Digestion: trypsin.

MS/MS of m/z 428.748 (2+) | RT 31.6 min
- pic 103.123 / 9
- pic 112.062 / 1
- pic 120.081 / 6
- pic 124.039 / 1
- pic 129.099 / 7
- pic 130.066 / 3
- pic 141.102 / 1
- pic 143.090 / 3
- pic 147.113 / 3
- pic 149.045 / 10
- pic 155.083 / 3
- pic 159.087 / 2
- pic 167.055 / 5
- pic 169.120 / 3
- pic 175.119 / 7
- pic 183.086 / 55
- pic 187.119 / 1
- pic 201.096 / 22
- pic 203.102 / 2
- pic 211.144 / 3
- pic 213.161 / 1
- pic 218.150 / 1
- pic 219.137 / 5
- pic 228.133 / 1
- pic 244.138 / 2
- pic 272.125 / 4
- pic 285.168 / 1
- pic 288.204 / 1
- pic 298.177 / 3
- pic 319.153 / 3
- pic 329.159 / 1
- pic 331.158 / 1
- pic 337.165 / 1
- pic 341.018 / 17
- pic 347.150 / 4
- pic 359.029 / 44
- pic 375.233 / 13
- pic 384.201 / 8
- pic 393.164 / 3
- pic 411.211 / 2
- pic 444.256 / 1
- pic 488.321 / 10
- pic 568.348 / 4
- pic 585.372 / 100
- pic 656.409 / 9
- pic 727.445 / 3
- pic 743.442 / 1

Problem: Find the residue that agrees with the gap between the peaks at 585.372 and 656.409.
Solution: Observed difference: 71.037. Matching residue: alanine (A). Residue mass: 71.037.

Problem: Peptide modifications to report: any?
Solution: Yes. Modification(s): acetylation on the N-terminus.

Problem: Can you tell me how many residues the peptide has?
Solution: Number of residues: 8.

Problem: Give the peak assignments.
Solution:
| m/z | ion |
|---|---|
| 175.12 | y1 |
| 272.13 | b3 |
| 288.20 | y2 |
| 298.18 | internal-PIS |
| 375.23 | y3 |
| 488.32 | y4 |
| 568.35 | y5-NH3 |
| 585.37 | y5 |
| 656.41 | y6 |
| 727.45 | y7 |

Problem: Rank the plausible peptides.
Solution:
#1 [+42.0106]-SAAPISLR (prob. 0.99)